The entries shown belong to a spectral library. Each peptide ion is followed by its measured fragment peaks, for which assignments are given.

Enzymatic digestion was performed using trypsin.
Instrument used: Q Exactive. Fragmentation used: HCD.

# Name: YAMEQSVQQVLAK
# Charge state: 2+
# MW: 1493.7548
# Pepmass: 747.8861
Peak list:
* (104.05, 24) (immonium M)
* (104.07, 13)
* (110.07, 13)
* (120.08, 28)
* (123.08, 11)
* (129.10, 44) (y1-H2O)
* (130.09, 13) (y1-NH3)
* (133.06, 13)
* (136.08, 100) (immonium Y)
* (143.12, 13)
* (147.11, 23) (y1)
* (157.10, 11)
* (159.09, 9)
* (169.09, 12)
* (171.11, 12)
* (173.13, 9)
* (175.12, 26)
* (178.05, 27)
* (185.09, 9)
* (197.13, 11)
* (200.14, 9) (y2-H2O)
* (201.12, 17) (y2-NH3)
* (207.11, 39) (a2)
* (210.03, 34)
* (218.15, 16) (y2)
* (226.12, 10)
* (229.15, 11)
* (235.11, 44) (b2)
* (240.10, 9)
* (251.07, 9)
* (257.12, 9) (internal QQ)
* (261.09, 13) (internal ME)
* (267.16, 15)
* (331.23, 14) (y3)
* (497.24, 10)
* (686.42, 9) (y6)
* (785.49, 9) (y7)
* (872.52, 18) (y8)
* (873.41, 10)
* (985.97, 15)
Match confidence: 0.99

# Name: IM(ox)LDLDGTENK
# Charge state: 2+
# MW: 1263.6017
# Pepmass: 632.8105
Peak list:
* (101.07, 7)
* (102.06, 11) (immonium E)
* (103.02, 8)
* (119.00, 13)
* (120.08, 15)
* (129.10, 37) (y1-H2O)
* (130.09, 10) (y1-NH3)
* (136.08, 20)
* (147.11, 16) (y1)
* (155.08, 5)
* (169.13, 19)
* (173.13, 13)
* (175.12, 14)
* (178.05, 8)
* (180.10, 100)
* (185.09, 6)
* (185.17, 9)
* (197.13, 13) (b2-CH4SO)
* (199.18, 9)
* (201.12, 11)
* (210.03, 11)
* (226.12, 12)
* (229.12, 7)
* (233.13, 11) (a2)
* (244.10, 9)
* (244.13, 7) (y2-NH3)
* (251.07, 7)
* (261.13, 34) (b2)
* (261.16, 21) (y2)
* (313.16, 10)
* (341.16, 17)
* (372.19, 7) (y3-H2O)
* (376.15, 6) (internal M(ox)LD)
* (391.24, 6)
* (529.20, 7)
* (548.27, 19) (y5)
* (663.30, 10) (y6)
* (776.38, 10) (y7)
* (891.40, 12) (y8)
* (1004.49, 18) (y9)
Match confidence: 0.85
Close rivals: LM(ox)LDLDGTENK 0.10